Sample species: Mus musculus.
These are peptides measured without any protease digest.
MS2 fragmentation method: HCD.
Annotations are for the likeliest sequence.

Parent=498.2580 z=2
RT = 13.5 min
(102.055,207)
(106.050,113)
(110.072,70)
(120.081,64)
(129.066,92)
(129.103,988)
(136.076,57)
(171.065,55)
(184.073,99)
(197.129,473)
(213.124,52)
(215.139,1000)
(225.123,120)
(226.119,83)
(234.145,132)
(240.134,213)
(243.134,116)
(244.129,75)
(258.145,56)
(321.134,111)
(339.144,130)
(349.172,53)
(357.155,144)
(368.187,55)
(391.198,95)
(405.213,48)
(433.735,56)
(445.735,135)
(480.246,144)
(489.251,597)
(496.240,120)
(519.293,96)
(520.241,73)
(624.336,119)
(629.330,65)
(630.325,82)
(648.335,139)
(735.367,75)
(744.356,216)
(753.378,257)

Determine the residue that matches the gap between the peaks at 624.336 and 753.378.
Observed 129.042, residue mass 129.043, matched to glutamate (E).

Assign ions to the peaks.
y1 at 106.05 | y2 at 234.15 | y3 at 349.17 | y4 at 496.24 | y5 at 624.34 | y6 at 753.38 | y7(2+) at 433.74 | b2 at 243.13 | b7(2+) at 445.74 | y6-H2O at 735.37 | y6-H2O(2+) at 368.19 | b2-H2O at 225.12 | b5-H2O at 629.33 | b6-H2O at 744.36 | a1 at 102.06 | a2 at 215.14 | precursor-H2O(2+) at 489.25 | EK-H2O internal at 240.13 | DK internal at 244.13 | EK internal at 258.15 | KFD internal at 391.20 | EKF internal at 405.21 | KFDK internal at 519.29 | EKFD internal at 520.24 | immonium F at 120.08

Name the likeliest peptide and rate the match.
1. EIEKFDKS | 99%

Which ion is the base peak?
The ion at m/z 215.139 is a2, corresponding to the first 2 residues (EI), charge 1+, minus CO.